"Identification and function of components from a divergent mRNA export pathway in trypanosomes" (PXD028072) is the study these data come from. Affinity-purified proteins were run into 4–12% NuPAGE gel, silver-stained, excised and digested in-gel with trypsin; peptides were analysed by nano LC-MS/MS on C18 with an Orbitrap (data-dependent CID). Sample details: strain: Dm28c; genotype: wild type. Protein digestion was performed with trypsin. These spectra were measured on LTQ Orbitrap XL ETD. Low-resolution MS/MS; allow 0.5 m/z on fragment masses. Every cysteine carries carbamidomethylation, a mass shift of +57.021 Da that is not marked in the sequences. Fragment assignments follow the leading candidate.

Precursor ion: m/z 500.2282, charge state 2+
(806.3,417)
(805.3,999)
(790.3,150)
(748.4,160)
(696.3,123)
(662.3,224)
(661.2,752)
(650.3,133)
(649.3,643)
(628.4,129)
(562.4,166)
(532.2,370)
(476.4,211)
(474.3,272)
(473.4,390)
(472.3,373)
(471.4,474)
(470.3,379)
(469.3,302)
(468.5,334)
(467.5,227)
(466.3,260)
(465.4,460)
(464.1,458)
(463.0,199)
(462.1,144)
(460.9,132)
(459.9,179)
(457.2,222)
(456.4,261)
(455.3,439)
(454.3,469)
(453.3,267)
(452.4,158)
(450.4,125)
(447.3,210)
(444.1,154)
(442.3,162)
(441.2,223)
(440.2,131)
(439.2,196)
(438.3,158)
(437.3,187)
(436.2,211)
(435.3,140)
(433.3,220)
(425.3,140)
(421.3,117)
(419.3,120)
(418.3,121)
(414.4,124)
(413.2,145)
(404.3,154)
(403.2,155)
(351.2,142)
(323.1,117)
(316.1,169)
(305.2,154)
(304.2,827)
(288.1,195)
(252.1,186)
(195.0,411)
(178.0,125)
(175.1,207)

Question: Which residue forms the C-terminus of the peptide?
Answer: It is arginine (R).

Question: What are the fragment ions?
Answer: y1 175.1; y2 304.2; y3 433.3; y4 562.4; y5 649.3; y6 748.4; y7 805.3; y7^2 403.2; b2 195.0; b3 252.1; b4 351.2; b7 696.3; y5 iso1 650.3; y7 iso1 806.3

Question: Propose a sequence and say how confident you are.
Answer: GHGVSEEER - secure, 99%

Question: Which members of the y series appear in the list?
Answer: y1, y2, y3, y4, y5, y6 and y7.

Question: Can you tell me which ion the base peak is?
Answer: At m/z 805.3 the ion is y7, which denotes the last 7 residues (GVSEEER), charge 1+.

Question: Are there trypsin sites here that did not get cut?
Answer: None present.

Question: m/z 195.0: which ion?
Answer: The ion at m/z 195.0 is b2, corresponding to the first 2 residues (GH), charge 1+.